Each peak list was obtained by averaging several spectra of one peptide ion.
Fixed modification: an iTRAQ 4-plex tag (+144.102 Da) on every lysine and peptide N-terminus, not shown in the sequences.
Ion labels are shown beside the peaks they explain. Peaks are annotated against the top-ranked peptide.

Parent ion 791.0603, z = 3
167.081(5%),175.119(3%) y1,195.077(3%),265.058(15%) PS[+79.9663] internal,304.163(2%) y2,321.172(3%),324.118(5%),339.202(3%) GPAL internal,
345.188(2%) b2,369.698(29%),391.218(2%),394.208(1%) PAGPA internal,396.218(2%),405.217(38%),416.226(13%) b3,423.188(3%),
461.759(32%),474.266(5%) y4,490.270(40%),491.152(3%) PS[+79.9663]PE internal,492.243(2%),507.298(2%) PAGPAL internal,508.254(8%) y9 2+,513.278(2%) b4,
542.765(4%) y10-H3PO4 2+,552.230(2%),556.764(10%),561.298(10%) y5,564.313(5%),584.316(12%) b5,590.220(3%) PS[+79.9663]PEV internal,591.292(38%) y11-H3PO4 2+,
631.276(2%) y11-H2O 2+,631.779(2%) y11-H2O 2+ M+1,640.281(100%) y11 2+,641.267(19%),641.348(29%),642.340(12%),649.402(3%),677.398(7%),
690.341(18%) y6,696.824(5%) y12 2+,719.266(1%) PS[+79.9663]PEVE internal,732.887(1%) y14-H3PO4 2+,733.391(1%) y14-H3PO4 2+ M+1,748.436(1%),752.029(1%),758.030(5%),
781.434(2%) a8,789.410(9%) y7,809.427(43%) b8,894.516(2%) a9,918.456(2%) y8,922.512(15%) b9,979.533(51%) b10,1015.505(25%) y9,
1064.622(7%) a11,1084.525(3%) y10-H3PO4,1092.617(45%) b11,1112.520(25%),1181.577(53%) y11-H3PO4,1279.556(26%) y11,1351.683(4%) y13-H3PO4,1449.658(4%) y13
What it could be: {"AEAPAGPALGLPS[+79.9663]PEVESGLER": "99%"}
PTMs: phosphorylation on S13 | Molecular formula: C97[13C]3H164N26[15N]O37P | Calculated mass: 2370.1590 Da | Explained intensity: 66%

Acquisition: The origin of the sample is Mus musculus. Which fragmentation method? HCD.